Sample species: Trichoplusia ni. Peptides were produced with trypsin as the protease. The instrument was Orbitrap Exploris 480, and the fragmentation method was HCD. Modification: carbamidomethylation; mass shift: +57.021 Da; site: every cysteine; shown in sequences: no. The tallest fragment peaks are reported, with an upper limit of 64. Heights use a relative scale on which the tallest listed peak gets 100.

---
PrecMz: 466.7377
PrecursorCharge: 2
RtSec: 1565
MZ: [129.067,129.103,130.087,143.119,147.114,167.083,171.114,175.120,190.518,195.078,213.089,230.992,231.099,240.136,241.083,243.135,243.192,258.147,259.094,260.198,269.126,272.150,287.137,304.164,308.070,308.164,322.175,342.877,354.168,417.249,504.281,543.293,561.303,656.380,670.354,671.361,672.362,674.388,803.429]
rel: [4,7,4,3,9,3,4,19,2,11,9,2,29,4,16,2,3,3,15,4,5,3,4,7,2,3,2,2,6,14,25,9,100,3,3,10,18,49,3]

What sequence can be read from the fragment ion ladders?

The precursor sits at m/z 466.7377 with charge 2+, so the neutral mass is 931.461 Da.

y ions in order from the C-terminus, measured from water plus a proton (19.018):
y1 175.120: +156.102 = R
y2 304.164: +129.044 = E
y3 417.249: +113.085 = L/I
y4 504.281: +87.032 = S
y5 561.303: +57.022 = G
y6 674.388: +113.085 = L/I
y7 803.429: +129.041 = E
Remaining mass between the last y ion and MH+: 129.04 = E

The peptide assignment is EELGSIER, for which the calculated mass is 931.461 Da. The mass differences alone cannot distinguish L from I.

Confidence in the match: almost certain, 99%
Labelled peaks: 561.30 = y5, 674.39 = y6, 231.10 = a2, 504.28 = y4, 175.12 = y1, 241.08 = b2-H2O, 259.09 = b2, 417.25 = y3, 543.29 = y5-H2O, 304.16 = y2, 354.17 = b3-H2O, 240.14 = internal LGS-H2O, 171.11 = internal LG, 287.14 = y2-NH3, 803.43 = y7, 272.15 = y5-H2O²⁺, 258.15 = internal LGS, 656.38 = y6-H2O, 143.12 = internal LG-CO, 243.14 = internal EL